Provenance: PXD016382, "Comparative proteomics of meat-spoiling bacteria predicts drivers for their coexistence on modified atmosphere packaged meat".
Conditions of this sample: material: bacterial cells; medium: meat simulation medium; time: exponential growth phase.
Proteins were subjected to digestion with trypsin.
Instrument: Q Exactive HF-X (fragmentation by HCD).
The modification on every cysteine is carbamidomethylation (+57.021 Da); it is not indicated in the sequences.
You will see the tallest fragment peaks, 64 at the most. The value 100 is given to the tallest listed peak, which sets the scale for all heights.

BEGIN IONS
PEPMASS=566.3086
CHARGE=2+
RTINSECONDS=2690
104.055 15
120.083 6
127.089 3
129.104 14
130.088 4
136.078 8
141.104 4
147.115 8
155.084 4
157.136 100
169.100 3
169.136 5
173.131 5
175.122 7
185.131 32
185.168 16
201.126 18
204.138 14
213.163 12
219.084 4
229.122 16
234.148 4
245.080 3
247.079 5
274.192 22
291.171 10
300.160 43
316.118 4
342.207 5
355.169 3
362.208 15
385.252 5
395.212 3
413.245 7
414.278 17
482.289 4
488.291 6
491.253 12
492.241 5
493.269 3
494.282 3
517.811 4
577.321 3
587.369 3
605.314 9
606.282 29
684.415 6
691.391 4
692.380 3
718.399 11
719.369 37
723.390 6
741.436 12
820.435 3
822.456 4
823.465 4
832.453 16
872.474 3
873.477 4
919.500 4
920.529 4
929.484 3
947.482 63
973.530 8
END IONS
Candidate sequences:
- AIDLIDEAGSK	0.85
- AIDLLDEAGSK	0.15
These differ only by I and L, which have the same mass.
Precursor mass error: +18.3 ppm
Intensity explained: 60%
Cleavages seen: 9 of 10
Measured neutral mass: 1130.603 Da
Residues the ladder does not order: A1-I2
Assigned peaks for the leading candidate:
147.12 y1
234.15 y2
291.17 y3
362.21 y4
491.25 y5
606.28 y6
719.37 y7
832.45 y8
947.48 y9
185.13 b2
300.16 b3
413.25 b4
129.10 y1-H2O
130.09 y1-NH3
157.14 a2
385.25 a4
229.12 ID internal
245.08 DE internal
316.12 DEA internal
342.21 IDL internal
Looks chimeric with: TVGHVTQVMGPVVDVR/3 at m/z 565.32, with y1 175.12, b2 201.13, y2 274.19, b4 395.21, y4 488.29, b5 494.28, y6 684.42, b7 723.39, y7 741.44, b8 822.46, y8 872.47